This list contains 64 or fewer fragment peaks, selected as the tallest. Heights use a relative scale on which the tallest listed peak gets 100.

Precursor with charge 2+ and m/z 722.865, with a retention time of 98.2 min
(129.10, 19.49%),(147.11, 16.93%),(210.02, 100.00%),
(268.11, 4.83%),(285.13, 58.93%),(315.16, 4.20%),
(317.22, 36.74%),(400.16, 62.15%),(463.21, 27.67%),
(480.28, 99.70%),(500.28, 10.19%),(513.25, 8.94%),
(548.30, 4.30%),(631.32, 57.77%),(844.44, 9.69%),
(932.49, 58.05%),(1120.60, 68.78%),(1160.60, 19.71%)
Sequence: FHDIPNTTAMAVK 0.90
PTMs: none
Calculated monoisotopic mass: 1443.7180 Da
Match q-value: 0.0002
Taxon: Pseudomonas putida
Precursor neutral mass: 1443.715 Da
Fragment matches: 400.16 b3+, 285.13 b2+, 932.49 y9+, 317.22 y3+, 1160.60 y11+, 129.10 y1-H2O+, 147.11 y1+, 513.25 b4+

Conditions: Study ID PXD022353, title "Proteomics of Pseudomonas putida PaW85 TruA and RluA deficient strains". This one is from Pseudomonas putida KT2440. Experimental condition: strain: PaW85 (KT2440 isogenic); material: whole cells; genotype: truA deletion; medium: M9 glucose + casamino acids; time: mid-log phase. Protease used: trypsin. Mass spectrometer: LTQ Orbitrap XL.